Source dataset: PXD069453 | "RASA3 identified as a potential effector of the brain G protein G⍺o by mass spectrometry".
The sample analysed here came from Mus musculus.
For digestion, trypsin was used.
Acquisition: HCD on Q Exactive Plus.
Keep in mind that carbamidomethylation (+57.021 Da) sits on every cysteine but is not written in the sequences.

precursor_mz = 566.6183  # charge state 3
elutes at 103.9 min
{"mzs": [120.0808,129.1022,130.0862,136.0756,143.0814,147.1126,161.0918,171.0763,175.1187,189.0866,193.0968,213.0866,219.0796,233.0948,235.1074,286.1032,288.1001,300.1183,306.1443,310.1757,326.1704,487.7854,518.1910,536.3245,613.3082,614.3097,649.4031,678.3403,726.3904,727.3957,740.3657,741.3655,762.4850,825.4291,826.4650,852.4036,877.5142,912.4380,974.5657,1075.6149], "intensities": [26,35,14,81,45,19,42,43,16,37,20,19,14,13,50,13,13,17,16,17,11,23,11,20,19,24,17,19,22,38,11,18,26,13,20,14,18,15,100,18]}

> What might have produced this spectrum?
STESSMTPDLLNFKK, 0.99

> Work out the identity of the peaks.
  974.57 y8
  171.08 b2-H2O
  161.09 a2
  189.09 b2
  129.10 y1-H2O
  762.49 y6
  120.08 imm(F)
  487.79 y8^2
  147.11 y1
  213.09 internal-PD
  1075.61 y9
  877.51 y7
  300.12 b3-H2O
  649.40 y5
  130.09 y1-NH3
  219.08 internal-SM
  233.09 internal-MT
  326.17 internal-PDL

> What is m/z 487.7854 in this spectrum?
m/z 487.7854, ion y8^2, the last 8 residues (PDLLNFKK), charge 2+.

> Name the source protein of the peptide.
Myosin phosphatase Rho-interacting protein (Mprip, P97434), residues 376 to 390 (not unique: other genes encoding it, 1).